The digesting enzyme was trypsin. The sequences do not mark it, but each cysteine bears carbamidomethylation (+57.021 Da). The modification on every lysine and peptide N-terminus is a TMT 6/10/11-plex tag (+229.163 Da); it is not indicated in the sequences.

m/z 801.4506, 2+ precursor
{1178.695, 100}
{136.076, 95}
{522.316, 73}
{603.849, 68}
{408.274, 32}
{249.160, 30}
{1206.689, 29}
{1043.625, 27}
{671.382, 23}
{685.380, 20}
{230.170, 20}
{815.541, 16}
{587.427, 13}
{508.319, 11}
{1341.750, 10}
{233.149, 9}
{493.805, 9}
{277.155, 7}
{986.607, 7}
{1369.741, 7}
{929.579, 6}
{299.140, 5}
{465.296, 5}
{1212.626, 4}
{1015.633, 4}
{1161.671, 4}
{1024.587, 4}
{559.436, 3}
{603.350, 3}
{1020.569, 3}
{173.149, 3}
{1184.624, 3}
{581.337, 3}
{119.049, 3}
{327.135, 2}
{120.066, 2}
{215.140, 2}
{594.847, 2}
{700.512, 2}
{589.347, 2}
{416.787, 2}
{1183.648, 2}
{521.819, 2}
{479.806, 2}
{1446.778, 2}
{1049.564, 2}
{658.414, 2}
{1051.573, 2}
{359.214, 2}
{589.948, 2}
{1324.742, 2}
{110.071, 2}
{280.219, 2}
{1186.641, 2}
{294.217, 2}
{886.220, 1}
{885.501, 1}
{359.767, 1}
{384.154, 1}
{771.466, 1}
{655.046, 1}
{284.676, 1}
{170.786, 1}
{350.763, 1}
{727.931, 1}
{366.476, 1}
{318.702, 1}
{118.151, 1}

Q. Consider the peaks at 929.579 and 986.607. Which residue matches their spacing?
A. The distance between the peaks is 57.028, which fits the residue mass of glycine (G), 57.021.

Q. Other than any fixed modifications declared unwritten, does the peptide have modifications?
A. No modifications to list.

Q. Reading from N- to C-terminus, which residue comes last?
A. T = threonine.

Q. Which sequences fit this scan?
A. {"KLDNGGYYIT": "99%"}

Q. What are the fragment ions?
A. y_1 120.066, imm. Y 136.076, y_2-H2O 215.140, intact tag 230.170, y_2 233.149, int. YI-CO 249.160, int. YI 277.155, int. YY-CO 299.140, int. YY 327.135, int. GYY 384.154, b_5++ 493.805, b_6++ 522.316, a_1 559.436, b_1 587.427, b_7-H2O++ 594.847, b_7++ 603.849, b_8++ 685.380, b_2 700.512, b_3 815.541, b_4 929.579, b_5 986.607, a_6 1015.633, b_6 1043.625, a_7 1178.695, b_7 1206.689, a_8 1341.750, b_8 1369.741